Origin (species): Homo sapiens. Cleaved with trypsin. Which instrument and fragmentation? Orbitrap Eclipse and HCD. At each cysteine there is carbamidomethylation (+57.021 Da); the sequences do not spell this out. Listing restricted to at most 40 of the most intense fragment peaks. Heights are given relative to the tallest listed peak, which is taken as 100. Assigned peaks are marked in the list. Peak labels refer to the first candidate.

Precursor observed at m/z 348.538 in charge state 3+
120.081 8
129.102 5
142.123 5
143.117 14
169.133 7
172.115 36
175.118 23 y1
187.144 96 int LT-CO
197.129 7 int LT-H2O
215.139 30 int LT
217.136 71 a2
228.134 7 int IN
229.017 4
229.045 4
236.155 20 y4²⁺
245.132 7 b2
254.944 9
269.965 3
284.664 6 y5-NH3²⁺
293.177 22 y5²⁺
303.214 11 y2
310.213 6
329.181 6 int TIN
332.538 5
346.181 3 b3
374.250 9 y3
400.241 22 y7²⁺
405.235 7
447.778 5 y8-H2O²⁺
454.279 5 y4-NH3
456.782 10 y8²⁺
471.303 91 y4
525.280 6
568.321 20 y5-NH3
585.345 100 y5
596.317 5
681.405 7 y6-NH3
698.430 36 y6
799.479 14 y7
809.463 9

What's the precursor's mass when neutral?
1042.592 Da. Working: subtract the proton mass 1.00728 from the m/z, then multiply by 3.

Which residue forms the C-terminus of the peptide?
The residue is arginine (R).

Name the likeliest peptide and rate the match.
1) MLTINPAKR [99%]

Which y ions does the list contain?
y1, y2, y3, y4, y5, y6, y7 and y8.

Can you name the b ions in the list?
b2 and b3.